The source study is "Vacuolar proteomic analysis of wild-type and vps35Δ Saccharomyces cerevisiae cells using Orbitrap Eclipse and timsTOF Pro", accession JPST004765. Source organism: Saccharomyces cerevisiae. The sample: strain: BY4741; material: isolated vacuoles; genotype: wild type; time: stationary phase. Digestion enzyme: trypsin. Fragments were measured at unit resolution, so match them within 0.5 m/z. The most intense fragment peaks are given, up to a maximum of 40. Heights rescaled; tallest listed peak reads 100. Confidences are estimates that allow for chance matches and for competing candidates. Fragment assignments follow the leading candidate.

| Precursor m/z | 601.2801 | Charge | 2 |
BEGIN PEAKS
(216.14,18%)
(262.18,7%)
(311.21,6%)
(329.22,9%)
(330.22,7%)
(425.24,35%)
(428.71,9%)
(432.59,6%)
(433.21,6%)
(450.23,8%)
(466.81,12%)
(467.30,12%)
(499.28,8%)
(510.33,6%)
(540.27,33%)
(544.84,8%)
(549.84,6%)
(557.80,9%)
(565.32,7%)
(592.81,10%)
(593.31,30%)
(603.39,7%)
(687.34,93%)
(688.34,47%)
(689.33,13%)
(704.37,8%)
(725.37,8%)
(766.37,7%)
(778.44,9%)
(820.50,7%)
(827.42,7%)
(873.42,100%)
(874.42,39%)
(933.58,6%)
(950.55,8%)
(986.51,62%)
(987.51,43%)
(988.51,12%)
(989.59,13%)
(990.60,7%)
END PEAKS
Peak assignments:
216.14,b2
262.18,y2
311.21,b3-H2O
329.22,b3
425.24,y3
540.27,y4
557.80,y8++
687.34,y5
688.34,y5 M+1
873.42,y6
874.42,y6 M+1
986.51,y7
987.51,y7 M+1
ID: SQIWFDYDK
Confidence in the match: 99%
Modified residues: none
Chemical formula: C57H76N12O17
Explained intensity: 67%
Backbone bonds with an ion: 7 of 8
Taxon: Saccharomyces cerevisiae
Termini: one end was not made by the enzyme
Order not shown by the fragments: D8-K9